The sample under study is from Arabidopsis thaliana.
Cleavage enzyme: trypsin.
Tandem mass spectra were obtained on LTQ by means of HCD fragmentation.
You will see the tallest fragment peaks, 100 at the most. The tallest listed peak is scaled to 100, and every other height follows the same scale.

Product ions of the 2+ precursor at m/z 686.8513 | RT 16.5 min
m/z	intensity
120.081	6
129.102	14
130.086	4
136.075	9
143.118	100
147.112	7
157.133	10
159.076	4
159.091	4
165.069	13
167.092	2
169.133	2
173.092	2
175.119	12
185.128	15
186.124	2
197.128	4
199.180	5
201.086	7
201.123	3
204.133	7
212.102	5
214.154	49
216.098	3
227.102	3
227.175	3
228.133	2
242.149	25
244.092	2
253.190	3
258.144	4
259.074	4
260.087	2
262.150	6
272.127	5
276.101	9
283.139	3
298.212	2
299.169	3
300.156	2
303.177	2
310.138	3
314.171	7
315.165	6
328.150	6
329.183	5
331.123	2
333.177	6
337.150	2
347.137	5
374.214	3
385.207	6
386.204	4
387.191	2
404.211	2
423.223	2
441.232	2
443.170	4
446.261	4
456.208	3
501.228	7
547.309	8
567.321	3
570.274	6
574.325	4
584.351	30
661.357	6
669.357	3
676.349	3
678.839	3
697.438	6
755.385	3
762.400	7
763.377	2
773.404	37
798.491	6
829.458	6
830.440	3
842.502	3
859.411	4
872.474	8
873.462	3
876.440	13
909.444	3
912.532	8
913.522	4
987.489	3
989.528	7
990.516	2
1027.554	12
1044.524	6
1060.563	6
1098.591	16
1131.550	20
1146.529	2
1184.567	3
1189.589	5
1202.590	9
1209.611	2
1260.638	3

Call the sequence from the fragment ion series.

Precursor record: m/z 686.8513 | charge 2+ | neutral mass 1371.688 Da.

y fragments, read from the C-terminus, starting with one water and one proton (19.018):
y1 147.112: +128.094 = K
y2 204.133: +57.021 = G
y3 333.177: +129.044 = E
y4 446.261: +113.084 = L/I
y5 547.309: +101.048 = T
y6 676.349: +129.040 = E
y7 773.404: +97.055 = P
y8 872.474: +99.070 = V
y9 987.489: +115.015 = D
y10 1044.524: +57.035 = G
y11 1131.550: +87.026 = S
y12 1202.590: +71.040 = A
Subtract the last y ion from the whole peptide (MH+): 170.11 = L/I with the terminal +57.02

b series from the N-terminal end, starting value H+ (1.007):
b2 242.149: +241.142 = a mass that would fit L/I + Q
b3 329.183: +87.034 = S
b4 386.204: +57.021 = G
b5 501.228: +115.024 = D

The peptide comes out as [+57.0215]-IASGDVPETIEGK, calculated mass 1371.688 Da. Telling L from I takes more than these masses.

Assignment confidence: good, 90%
Ion assignments: 147.112 y1, 204.133 y2, 333.177 y3, 446.261 y4, 547.309 y5, 676.349 y6, 773.404 y7, 872.474 y8, 987.489 y9, 1044.524 y10, 1131.550 y11, 1202.590 y12, 242.149 b2, 329.183 b3, 386.204 b4, 501.228 b5, 129.102 y1-18, 130.086 y1-17, 186.124 y2-18, 315.165 y3-18, 755.385 y7-18, 1184.567 y12-18, 143.118 a1, 214.154 a2, 159.076 internal AS, 169.133 internal VP-28, 197.128 internal VP, 216.098 internal ASG, 227.102 internal PE, 260.087 internal SGD, 300.156 internal IEG, 310.138 internal PET-18, 328.150 internal PET, 331.123 internal ASGD, 441.232 internal PETI, 570.274 internal PETIE